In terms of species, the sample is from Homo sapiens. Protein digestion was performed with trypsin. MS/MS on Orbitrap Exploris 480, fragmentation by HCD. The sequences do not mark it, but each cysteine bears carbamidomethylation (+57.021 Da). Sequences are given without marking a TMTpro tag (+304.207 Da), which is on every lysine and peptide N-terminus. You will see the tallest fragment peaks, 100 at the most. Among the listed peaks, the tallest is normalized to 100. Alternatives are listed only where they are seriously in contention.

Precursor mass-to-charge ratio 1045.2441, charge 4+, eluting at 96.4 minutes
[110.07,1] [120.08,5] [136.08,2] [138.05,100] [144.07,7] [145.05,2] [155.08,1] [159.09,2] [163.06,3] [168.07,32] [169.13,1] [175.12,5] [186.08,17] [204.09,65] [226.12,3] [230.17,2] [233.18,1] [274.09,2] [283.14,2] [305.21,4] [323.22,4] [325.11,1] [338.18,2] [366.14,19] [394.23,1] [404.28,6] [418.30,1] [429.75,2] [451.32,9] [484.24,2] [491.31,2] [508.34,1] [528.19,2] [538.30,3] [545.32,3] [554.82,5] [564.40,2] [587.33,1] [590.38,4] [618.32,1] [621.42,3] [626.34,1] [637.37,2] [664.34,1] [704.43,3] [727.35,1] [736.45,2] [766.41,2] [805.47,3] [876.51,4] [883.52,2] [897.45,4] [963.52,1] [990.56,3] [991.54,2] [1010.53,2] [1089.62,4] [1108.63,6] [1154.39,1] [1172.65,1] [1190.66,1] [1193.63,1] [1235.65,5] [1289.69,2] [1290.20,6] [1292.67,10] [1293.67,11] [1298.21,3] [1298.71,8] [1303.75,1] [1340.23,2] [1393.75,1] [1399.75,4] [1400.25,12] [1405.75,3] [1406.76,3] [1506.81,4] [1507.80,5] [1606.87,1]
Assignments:
mz,ion
138.05,HexNAc fragment
204.09,HexNAc
168.07,HexNAc-2H2O
366.14,HexHexNAc
186.08,HexNAc-H2O
1400.25,Y1(2+) 13C
1293.67,y11 13C
1292.67,y11
1298.71,Y0(2+) 13C
144.07,HexNAc fragment
404.28,b1
1507.80,y13 13C
1235.65,y10
175.12,y1
876.51,b6
897.45,y7
305.21,tag ion
1506.81,y13
1089.62,b8
1399.75,Y1(2+)
590.38,b3
1406.76,y12 13C
990.56,b7
226.12,PQ internal
704.43,b4
1298.21,Y0(2+)
538.30,y4
805.47,b5
1405.75,y12
136.08,immonium Y
338.18,y2
528.19,Hex2HexNAc
1010.53,y8
491.31,b2
766.41,y6
283.14,GPQ internal
637.37,y5
1172.65,b9-H2O
155.08,GP internal
618.32,y10(2+)
1303.75,b10
1190.66,b9
Best match: VSVNTAN(HexNAc3Hex6)VTLGPQLMEVTVYR selected as M+1
Match confidence: fairly confident, 90%
Mods: an N-glycan of composition HexNAc3Hex6 on N7 | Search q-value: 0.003 | Source protein: Transmembrane glycoprotein NMB (GPNMB, Q14956) | Protein's organism: Homo sapiens | Precursor neutral mass: 4176.947 Da (M+1 peak)